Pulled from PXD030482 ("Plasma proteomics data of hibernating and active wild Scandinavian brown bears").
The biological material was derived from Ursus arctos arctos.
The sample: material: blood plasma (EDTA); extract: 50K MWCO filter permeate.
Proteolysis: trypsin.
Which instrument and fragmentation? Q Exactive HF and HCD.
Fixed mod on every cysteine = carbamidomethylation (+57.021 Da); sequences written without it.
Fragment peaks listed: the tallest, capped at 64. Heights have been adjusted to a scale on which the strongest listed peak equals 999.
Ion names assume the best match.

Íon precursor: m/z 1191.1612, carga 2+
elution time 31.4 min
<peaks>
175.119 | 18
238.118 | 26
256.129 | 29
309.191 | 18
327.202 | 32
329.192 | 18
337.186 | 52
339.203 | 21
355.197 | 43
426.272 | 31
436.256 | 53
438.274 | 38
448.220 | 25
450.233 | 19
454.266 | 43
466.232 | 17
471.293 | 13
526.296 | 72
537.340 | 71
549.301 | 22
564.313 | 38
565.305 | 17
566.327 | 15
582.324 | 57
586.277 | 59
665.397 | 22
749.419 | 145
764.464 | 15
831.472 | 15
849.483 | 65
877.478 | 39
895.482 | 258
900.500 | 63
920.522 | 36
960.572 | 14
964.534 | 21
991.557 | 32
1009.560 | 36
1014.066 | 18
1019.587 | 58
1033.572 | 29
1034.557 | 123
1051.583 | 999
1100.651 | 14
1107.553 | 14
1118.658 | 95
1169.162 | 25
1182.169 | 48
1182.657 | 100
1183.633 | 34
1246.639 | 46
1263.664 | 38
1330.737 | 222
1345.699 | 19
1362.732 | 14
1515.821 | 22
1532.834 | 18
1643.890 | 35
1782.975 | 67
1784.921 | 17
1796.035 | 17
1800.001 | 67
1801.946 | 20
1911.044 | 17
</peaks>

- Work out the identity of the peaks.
  175.119 y1 | 238.118 b3-H2O | 256.129 b3 | 327.202 a4 | 329.192 y3 | 337.186 b4-H2O | 339.203 int PGIA | 355.197 b4 | 426.272 a5 | 436.256 b5-H2O | 438.274 int PGIAV | 454.266 b5 | 537.340 int PGIAVV | 564.313 b6-H2O | 582.324 b6 | 586.277 y5 | 831.472 b9-H2O | 849.483 b9 | 900.500 y17^2+ | 920.522 b10 | 964.534 y18^2+ | 1014.066 y19^2+ | 1019.587 b11 | 1034.557 y9-NH3 | 1051.583 y9 | 1100.651 b12-H2O | 1118.658 b12 | 1182.657 precursor-NH3^2+ | 1246.639 y11-NH3 | 1263.664 y11 | 1330.737 b14 | 1345.699 y12-NH3 | 1362.732 y12 | 1515.821 y14-NH3 | 1532.834 y14 | 1782.975 y17-NH3 | 1796.035 b18 | 1800.001 y17

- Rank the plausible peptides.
    GPTVVQPGIAVVPDPVLRPCPGR | 99%

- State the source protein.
  Alpha-2-HS-glycoprotein (AHSG, A0A452RLE3, Ursus americanus), residues 263 to 285 (other genes whose proteins hold it: 1).

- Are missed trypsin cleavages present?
  No site was missed.

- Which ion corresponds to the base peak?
  Peak at m/z 1051.583, assigned y9: the last 9 residues (PVLRPCPGR), charge 1+.